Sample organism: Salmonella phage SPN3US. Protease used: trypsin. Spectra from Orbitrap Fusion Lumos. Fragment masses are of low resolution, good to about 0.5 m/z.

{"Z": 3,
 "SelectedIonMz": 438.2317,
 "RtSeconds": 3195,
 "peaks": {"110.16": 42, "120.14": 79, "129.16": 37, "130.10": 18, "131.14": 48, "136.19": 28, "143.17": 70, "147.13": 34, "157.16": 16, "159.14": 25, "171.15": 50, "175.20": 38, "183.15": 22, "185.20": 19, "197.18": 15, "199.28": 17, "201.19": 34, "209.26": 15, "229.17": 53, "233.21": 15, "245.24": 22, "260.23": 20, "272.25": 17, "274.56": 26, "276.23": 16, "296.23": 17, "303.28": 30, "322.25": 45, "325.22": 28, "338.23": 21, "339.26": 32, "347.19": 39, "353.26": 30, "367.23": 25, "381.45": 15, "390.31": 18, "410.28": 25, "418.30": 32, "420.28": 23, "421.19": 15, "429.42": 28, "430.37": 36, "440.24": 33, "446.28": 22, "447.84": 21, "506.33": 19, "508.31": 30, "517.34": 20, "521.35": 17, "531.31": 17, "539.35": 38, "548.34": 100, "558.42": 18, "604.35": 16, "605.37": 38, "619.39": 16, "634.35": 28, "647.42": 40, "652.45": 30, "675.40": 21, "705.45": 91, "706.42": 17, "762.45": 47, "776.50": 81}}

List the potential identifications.
VEAHAVTPFWR
ID confidence: very likely, 95%
Alternatives: n/a

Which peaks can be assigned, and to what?
| m/z | ion |
|---|---|
| 110.16 | imm(H) |
| 120.14 | imm(F) |
| 157.16 | y1-18 |
| 159.14 | imm(W) |
| 175.20 | y1 |
| 201.19 | a2 |
| 229.17 | b2 |
| 272.25 | a3 |
| 303.28 | y4(2+) |
| 508.31 | y3 or b5 |
| 605.37 | y4 |

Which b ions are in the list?
b2.

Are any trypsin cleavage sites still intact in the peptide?
No site was missed.

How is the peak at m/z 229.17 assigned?
m/z 229.17 is b2: the first 2 residues (VE), charge 1+.